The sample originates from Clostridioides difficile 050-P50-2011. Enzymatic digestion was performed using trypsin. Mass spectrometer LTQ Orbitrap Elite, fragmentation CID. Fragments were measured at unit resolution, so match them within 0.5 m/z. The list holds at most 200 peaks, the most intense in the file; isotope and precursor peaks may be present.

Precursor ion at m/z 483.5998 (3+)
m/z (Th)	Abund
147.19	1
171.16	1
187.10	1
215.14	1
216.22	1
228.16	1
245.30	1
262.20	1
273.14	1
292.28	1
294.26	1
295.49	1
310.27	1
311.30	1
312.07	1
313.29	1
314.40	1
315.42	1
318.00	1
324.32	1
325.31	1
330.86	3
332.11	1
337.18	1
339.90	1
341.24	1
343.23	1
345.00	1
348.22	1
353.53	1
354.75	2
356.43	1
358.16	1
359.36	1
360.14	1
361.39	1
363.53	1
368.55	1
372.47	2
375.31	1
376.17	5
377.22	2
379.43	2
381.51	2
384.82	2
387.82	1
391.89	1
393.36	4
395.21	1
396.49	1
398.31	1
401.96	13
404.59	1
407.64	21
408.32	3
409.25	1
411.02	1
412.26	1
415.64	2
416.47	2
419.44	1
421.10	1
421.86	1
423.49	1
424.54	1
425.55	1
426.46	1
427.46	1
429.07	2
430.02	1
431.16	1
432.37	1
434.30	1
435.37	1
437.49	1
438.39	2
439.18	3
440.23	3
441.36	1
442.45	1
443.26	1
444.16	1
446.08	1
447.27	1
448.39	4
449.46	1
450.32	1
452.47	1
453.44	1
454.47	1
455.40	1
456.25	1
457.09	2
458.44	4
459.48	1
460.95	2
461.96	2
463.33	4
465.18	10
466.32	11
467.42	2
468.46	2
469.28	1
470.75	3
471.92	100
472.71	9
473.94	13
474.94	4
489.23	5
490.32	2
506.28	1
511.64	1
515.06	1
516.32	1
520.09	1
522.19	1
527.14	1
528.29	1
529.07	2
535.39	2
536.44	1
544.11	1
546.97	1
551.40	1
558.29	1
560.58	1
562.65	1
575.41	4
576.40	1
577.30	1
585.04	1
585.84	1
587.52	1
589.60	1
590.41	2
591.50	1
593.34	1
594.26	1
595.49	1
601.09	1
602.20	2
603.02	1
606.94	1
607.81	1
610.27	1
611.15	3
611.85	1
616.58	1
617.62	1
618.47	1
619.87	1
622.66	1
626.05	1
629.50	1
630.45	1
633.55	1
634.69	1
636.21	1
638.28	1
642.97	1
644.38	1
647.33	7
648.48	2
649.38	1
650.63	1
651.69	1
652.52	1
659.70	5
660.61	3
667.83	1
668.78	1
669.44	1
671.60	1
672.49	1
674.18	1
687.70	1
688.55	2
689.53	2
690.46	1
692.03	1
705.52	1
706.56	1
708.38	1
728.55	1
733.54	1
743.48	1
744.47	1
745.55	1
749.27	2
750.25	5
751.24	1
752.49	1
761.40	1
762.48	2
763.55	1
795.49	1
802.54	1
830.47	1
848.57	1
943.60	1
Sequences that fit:
#1 IPHLNLNGTINDK (confidence 0.99)
Elemental formula: C63H105N19O20
Error: -0.5 ppm
Share of listed intensity explained: 40%
Backbone bonds with an ion: 6 of 12
Precursor neutral mass: 1447.778 Da
Fragment annotation: y3 376.17, y3 iso1 377.22, y7^2 381.51, b7^2 401.96, y11-H2O^3 407.64, b9-H2O^2 471.92, y4 489.23, y4 iso1 490.32, b5 575.41, b5 iso1 576.40, y5 590.41, y5 iso1 591.50, y6 647.33, y6 iso1 648.48